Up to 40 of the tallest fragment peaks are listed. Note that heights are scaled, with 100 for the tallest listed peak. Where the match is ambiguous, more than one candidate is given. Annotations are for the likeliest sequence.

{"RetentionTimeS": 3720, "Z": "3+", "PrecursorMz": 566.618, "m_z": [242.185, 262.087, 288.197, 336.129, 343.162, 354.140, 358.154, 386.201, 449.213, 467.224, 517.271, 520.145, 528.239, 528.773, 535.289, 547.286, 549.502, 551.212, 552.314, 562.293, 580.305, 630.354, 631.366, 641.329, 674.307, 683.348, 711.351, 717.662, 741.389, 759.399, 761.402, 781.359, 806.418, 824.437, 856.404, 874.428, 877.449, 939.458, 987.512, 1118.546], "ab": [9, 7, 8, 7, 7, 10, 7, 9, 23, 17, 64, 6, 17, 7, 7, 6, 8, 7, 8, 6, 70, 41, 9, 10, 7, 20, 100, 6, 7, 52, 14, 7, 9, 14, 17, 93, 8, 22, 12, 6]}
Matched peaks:
517.271 y4
630.354 y5 +I
759.399 y6 +E
874.428 y7 +D
987.512 y8 +I
1118.546 y9 +M
354.140 b3 +EHS
467.224 b4 +I
580.305 b5 +L
711.351 b6 +M
824.437 b7 +I
939.458 b8 +D
386.201 y3-17
741.389 y6-18
856.404 y7-18
336.129 b3-18
449.213 b4-18
562.293 b5-18
806.418 b7-18
552.314 a5
683.348 a6
343.162 int. IND
Peptide matches:
* EHSILMIDEINDIR (prob. 0.99)
Modified residues: none
Calculated monoisotopic mass: 1696.8454 Da
Matched intensity: 80%
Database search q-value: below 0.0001
Protein: Solute carrier family 12 member 2 (SLC12A2, P55011)
Organism: Homo sapiens
Neutral mass: 1696.832 Da

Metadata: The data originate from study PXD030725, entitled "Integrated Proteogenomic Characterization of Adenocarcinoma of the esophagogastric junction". Sample from Homo sapiens. The digestion used trypsin. Data were collected on autoflex.